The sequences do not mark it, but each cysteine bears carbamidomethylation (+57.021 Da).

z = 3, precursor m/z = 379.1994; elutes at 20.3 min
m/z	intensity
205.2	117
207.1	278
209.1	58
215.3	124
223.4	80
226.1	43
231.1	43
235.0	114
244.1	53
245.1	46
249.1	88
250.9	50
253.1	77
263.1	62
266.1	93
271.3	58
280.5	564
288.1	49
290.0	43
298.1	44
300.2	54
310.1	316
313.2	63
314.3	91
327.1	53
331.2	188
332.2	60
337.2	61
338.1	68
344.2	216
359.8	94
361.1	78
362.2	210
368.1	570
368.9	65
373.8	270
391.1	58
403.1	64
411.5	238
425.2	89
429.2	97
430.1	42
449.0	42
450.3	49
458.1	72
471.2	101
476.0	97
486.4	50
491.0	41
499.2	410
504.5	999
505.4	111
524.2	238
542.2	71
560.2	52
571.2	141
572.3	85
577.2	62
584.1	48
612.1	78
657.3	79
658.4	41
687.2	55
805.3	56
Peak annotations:
y8 2+: 504.5
y4 2+: 280.5
y6 2+: 411.5
y2: 331.2
y3-NH3: 429.2
y7 2+: 476.0
b5: 577.2
b7: 805.3
Peptide matches:
1. KGEFDIDRR, 99%
Mods: none; Molecular formula: C48H78N16O16; Theoretical neutral mass: 1134.5782 Da; Precursor mass error: -1.6 ppm; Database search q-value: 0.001; Source protein: Putative cysteine desulfurase NifS (nifS, P38033); Taxon: Bacillus subtilis; Measured neutral mass: 1134.576 Da; Stretches of unproven order: F4-D5, I6-D7

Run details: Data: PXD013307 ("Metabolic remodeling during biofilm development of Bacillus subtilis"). The material is from Bacillus subtilis subsp. subtilis NCIB 3610 = ATCC 6051 = DSM 10. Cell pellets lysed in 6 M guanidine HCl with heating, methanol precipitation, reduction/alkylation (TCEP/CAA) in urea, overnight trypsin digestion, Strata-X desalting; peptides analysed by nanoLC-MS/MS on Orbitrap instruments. Digestion protease: trypsin. Precursors were fragmented using HCD. Fragment m/z values are accurate only to about 0.5.